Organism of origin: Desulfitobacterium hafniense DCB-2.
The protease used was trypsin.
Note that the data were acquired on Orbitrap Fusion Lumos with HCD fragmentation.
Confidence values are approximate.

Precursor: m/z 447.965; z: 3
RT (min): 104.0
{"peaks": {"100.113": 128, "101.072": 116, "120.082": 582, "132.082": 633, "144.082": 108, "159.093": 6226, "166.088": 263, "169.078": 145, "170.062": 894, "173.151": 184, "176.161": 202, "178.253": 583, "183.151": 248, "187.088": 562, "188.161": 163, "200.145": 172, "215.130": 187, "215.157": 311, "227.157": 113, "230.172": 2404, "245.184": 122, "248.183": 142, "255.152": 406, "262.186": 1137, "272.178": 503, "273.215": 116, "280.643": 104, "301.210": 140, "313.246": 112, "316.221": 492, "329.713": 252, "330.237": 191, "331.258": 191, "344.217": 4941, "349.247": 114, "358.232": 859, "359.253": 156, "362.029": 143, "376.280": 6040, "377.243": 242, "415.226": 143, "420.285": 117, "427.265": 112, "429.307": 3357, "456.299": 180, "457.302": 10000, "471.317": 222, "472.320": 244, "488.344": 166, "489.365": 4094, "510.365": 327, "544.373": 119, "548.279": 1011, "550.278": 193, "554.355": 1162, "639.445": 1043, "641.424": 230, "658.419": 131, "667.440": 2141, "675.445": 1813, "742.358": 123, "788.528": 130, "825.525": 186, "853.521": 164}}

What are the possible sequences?
(tmt)-NIPIWIK(tmt) - 0.99

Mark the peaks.
| m/z | ion |
|---|---|
| 159.093 | W immonium |
| 230.172 | cleaved tag |
| 245.184 | y2^2 |
| 316.221 | a1 |
| 329.713 | y3-17^2 |
| 344.217 | b1 |
| 359.253 | y1-17 |
| 376.280 | y1 |
| 429.307 | a2 |
| 457.302 | b2 |
| 489.365 | y2 |
| 554.355 | b3 |
| 639.445 | a4 |
| 658.419 | y3-17 |
| 667.440 | b4 |
| 675.445 | y3 |
| 788.528 | y4 |
| 825.525 | a5 |
| 853.521 | b5 |

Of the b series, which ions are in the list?
b1, b2, b3, b4 and b5.

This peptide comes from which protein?
Aspartokinase (Dhaf_3659, B8FQY9), residues 228 to 234.

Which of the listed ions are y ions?
y1, y2, y3 and y4.

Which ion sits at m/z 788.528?
The signal at m/z 788.528 corresponds to y4, namely the last 4 residues (IWIK), charge 1+.